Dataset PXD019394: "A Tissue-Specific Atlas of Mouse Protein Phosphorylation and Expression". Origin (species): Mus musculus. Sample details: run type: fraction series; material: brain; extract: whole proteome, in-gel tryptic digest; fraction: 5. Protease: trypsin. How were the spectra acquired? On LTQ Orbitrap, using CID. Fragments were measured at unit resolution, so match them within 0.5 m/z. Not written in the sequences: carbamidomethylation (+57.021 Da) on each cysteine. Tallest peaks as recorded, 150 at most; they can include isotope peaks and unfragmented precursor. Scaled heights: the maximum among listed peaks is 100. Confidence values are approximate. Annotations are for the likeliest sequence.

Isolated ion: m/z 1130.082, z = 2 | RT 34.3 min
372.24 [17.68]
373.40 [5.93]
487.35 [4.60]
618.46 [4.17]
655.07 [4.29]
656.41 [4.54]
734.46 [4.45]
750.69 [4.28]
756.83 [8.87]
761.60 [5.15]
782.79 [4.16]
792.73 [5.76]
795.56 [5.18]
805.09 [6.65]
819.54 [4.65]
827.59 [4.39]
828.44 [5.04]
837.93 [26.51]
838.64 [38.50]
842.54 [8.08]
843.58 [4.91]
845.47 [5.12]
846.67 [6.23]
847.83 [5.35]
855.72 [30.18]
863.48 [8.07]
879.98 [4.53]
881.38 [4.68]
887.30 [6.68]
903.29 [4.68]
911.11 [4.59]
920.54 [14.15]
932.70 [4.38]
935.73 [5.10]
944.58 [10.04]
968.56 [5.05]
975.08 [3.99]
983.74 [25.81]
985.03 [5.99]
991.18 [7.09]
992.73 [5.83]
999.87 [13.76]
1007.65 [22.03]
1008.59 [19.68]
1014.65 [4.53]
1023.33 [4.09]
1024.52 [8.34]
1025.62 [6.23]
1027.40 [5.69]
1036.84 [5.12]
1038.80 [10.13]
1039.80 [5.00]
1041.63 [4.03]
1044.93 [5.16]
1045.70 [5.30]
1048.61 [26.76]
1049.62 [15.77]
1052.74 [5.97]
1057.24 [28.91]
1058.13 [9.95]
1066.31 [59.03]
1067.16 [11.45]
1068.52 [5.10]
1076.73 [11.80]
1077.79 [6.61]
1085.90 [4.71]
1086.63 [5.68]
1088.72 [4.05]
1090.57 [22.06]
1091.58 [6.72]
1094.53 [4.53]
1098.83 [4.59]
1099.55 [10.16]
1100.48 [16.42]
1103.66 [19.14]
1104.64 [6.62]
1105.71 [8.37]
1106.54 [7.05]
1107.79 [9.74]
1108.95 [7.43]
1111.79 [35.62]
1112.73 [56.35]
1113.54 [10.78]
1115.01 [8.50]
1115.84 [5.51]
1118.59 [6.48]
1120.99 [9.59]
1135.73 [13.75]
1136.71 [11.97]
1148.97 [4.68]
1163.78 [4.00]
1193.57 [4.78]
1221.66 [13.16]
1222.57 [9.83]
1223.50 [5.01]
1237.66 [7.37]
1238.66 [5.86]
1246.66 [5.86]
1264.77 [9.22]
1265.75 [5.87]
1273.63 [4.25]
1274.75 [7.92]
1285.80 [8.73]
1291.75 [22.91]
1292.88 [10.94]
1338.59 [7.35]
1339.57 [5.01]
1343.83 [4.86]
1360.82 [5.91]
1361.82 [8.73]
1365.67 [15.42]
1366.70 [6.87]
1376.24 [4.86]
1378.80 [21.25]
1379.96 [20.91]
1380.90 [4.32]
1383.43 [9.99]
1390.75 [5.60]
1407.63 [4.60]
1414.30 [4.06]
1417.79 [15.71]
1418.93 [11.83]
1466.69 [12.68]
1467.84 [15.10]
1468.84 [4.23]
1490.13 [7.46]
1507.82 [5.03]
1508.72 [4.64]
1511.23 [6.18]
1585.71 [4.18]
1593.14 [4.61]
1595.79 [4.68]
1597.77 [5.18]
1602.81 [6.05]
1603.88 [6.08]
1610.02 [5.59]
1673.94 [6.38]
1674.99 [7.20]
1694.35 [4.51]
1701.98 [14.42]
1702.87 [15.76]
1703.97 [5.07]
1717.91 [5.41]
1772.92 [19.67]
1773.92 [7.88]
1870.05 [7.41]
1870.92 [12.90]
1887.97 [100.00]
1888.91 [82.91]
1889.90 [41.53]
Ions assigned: 372.24 y3 +KPK, 487.35 y4 +D, 842.54 y8, 1291.75 y12, 1378.80 y13 +S, 1507.82 y14 +E, 855.72 y16^2+ +TT, 881.38 b8, 968.56 b9 +S, 1221.66 b11 +PR, 1417.79 b13 +PV, 1602.81 b15 +GQ, 1701.98 b16 +V, 1772.92 b17 +A, 1887.97 b18 +D, 944.58 b18^2+, 1057.24 b20^2+ +KP, 1274.75 y12-17, 1360.82 y13-18, 1361.82 y13-17, 734.46 b7-18, 863.48 b8-18, 1585.71 b15-17, 1870.92 b18-17, 1193.57 a11, 1120.99 precursor-18^2+, 373.40 y3 isotope, 843.58 y8 isotope, 1222.57 b11 isotope, 1292.88 y12 isotope, 1379.96 y13 isotope, 1418.93 b13 isotope, 1508.72 y14 isotope, 1603.88 b15 isotope, 1702.87 b16 isotope, 1773.92 b17 isotope, 1888.91 b18 isotope
Matches:
1. GLSYETTESPRPVGQVADKPK	near certain, 99%
Mods: none; Intensity explained: 35%; Bonds covered: 11 of 20; From protein: Reticulon-1 (Rtn1, Q8K0T0); Neutral mass: 2258.149 Da; Stretches of unproven order: G1-E5, P10-R11, P12-V13, G14-Q15, K19-P20